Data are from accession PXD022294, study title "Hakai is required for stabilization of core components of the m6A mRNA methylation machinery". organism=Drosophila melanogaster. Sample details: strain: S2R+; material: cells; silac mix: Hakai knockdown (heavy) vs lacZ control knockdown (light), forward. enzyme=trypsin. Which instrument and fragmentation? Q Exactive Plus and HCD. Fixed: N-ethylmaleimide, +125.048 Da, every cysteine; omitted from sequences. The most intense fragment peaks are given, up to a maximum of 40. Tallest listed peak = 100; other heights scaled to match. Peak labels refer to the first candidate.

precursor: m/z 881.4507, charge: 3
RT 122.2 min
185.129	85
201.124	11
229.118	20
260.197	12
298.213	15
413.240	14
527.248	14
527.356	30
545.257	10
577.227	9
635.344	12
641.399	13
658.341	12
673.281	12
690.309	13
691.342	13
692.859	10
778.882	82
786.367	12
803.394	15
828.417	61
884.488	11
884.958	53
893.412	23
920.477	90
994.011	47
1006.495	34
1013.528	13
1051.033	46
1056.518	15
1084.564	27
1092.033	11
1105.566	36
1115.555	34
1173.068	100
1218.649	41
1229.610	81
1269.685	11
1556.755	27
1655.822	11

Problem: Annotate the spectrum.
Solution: 260.197: y2, 527.356: y5, 641.399: y6, 884.488: y8, 1013.528: y9, 1084.564: y10, 1269.685: y12, 635.344: y12²⁺, 692.859: y13²⁺, 1556.755: y15, 778.882: y15²⁺, 1655.822: y16, 828.417: y16²⁺, 884.958: y17²⁺, 920.477: y18²⁺, 994.011: y19²⁺, 1051.033: y20²⁺, 1115.555: y21²⁺, 1173.068: y22²⁺, 1229.610: y23²⁺, 185.129: b2, 298.213: b3, 413.240: b4, 803.394: b7, 786.367: b7-NH3, 201.124: int(LD-CO), 229.118: int(LD)

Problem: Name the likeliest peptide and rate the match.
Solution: ALLDENFALVGDDGKAENENPGLIK (99%)

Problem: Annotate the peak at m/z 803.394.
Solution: Ion b7 is the peak at m/z 803.394: the first 7 residues (ALLDENF), charge 1+.